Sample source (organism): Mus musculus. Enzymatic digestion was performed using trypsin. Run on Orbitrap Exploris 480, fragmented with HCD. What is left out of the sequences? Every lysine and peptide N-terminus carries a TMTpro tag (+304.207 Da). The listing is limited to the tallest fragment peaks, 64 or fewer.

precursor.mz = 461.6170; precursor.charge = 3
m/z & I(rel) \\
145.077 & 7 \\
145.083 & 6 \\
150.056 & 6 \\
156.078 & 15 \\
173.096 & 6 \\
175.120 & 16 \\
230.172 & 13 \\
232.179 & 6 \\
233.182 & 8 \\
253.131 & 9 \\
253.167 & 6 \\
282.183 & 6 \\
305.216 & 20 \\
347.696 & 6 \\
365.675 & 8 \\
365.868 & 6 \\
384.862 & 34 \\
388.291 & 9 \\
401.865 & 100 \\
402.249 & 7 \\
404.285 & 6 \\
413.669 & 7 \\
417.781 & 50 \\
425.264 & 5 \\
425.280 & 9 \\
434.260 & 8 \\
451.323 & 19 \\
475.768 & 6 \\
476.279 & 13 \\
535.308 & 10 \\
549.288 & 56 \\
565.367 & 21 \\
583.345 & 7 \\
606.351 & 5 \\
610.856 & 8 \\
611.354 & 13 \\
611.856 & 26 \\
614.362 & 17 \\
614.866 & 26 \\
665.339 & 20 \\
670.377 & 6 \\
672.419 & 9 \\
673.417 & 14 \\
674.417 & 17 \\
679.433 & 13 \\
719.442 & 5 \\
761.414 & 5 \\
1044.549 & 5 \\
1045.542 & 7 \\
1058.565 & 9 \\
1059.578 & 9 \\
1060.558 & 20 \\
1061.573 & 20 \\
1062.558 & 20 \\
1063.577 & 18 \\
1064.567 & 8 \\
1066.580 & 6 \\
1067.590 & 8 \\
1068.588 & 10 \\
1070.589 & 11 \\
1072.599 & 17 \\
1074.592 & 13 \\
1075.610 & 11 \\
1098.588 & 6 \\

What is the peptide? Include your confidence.
EDLRGGK - probable, 85%; alternatively another sequence or form - outside chance, 15%

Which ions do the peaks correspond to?
| m/z | ion |
|---|---|
| 549.288 | b2 |
| 417.781 | y5++ |
| 565.367 | y3 |
| 305.216 | cleaved tag |
| 451.323 | y1 |
| 434.260 | b1 |

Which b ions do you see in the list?
b1 and b2.

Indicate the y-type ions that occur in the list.
y1, y3 and y5.

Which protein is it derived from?
Dual specificity testis-specific protein kinase 1 (Tesk1, O70146), residues 385 to 391.

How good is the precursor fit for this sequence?
Error in ppm: +8.5 (calculated m/z 461.6131).